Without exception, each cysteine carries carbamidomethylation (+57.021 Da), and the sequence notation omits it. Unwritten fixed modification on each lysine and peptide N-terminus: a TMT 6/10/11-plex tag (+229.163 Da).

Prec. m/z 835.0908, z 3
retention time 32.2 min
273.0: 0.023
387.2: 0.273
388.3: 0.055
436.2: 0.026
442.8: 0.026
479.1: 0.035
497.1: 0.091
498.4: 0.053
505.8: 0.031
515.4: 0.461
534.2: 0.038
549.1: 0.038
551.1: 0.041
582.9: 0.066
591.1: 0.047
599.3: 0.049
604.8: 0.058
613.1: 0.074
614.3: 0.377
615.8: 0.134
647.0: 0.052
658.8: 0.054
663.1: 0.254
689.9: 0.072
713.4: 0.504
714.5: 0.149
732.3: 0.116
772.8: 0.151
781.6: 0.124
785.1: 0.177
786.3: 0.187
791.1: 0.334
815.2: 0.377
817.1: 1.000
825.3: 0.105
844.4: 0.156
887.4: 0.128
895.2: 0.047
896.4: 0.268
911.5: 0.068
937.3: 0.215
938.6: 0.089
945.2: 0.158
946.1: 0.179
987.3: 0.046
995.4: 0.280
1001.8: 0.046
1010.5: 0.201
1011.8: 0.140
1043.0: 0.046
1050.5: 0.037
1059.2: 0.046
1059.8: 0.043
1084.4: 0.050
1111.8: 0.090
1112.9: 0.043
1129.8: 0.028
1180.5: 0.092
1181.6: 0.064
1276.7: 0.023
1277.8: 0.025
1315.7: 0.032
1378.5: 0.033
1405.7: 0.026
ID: QQNLPTVTS[+79.9663]PGNLMVVQPDR
Estimated probability: 95%
Modified residues: phosphorylation on S9
Elemental formula: C101[13C]4H177N29[15N]O36PS
Error: +0.0 ppm
Cleavages seen: 6 of 19
Protein's organism: Homo sapiens
Neutral mass: 2502.251 Da
Matched peaks: 713.4 y6 or b4 | 515.4 y4 | 614.3 y5 | 995.4 b16 2+ | 387.2 y3 | 1010.5 b7 or b17-H3PO4 2+ | 844.4 y7 | 781.6 b13-H3PO4 2+ | 1111.8 b8 | 911.5 b6 | 388.3 y3 isotope | 1112.9 b8 isotope | 1277.8 b10-H3PO4 | 273.0 y2-NH3

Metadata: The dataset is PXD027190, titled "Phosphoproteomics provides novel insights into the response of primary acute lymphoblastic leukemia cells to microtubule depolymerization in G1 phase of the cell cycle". The material is from Homo sapiens. Experimental condition: strain: ALL-5 primary acute lymphoblastic leukemia cells; material: cells (G1 phase, elutriated); health: acute lymphoblastic leukemia; medium: Iscove's Modified Dulbecco's Medium with supplements; extract: phosphopeptide enriched (TiO2 and Fe-NTA). Digestion: trypsin. Spectrometer: Orbitrap Fusion Lumos. The fragment scans are low resolution (about ±0.5 m/z).